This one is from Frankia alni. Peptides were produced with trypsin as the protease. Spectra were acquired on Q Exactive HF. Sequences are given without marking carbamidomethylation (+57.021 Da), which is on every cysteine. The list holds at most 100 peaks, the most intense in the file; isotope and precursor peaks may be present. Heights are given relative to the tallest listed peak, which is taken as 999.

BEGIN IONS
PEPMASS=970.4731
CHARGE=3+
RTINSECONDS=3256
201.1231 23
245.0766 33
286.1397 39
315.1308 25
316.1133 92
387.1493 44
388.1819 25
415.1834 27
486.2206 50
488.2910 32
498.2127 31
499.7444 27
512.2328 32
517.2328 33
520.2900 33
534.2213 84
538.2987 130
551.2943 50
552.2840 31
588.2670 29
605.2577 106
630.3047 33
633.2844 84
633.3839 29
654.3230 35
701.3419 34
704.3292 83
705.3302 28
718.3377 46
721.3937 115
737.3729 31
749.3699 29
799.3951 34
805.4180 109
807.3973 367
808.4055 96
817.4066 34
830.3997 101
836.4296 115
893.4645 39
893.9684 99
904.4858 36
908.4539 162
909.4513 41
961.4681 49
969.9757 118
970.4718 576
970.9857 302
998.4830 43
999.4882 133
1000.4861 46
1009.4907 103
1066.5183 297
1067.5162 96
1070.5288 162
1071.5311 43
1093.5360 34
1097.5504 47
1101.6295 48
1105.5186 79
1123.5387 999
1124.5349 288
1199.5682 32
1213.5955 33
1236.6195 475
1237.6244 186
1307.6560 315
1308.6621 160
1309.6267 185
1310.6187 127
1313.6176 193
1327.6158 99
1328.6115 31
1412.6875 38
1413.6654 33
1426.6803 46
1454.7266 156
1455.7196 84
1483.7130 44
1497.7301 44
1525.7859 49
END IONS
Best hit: TVRTENEPAVDDVAVNEAYDGLGATFR
Probability correct: 99%
Modified residues: none | Elemental formula: C124H193N35O46 | Calculated monoisotopic mass: 2908.3839 Da | Error: +4.7 ppm | Intensity explained: 28% | From protein: Neutral metalloproteinase (FRAAL4610, Q0RGY3) | Location: 102-128 | Observed mass: 2908.397 Da | Stretches of unproven order: T1-V2, R3-E7, P8-A9, G21-L22, G23-R27
Annotation: 970.4718 = p³⁺; 1313.6176 = y12; 1309.6267 = b12-H2O; 1070.5288 = y10; 999.4882 = y9; 1310.6187 = b12-H2O+i; 836.4296 = y8; 721.3937 = y7; 830.3997 = b7; 1327.6158 = b12; 551.2943 = y5; 1097.5504 = b10; 1000.4861 = y9+i; 1426.6803 = b13; 1497.7301 = b14; 1483.7130 = y14; 998.4830 = b9; 1071.5311 = y10+i; 1412.6875 = y13; 1199.5682 = y11; 1328.6115 = b12+i; 749.3699 = b14²⁺; 499.7444 = b9²⁺; 315.1308 = int(NEA); 201.1231 = b2
Probable co-eluting peptide: VADEAFALGGTTPGDSYLR/2 at m/z 970.47, with 286.1397 = b3; 415.1834 = b4; 486.2206 = b5; 538.2987 = y4; 633.2844 = b6; 704.3292 = b7; 807.3973 = y7; 817.4066 = b8; 1009.4907 = y9; 1066.5183 = y10; 1123.5387 = y11; 1236.6195 = y12; 1307.6560 = y13; 1454.7266 = y14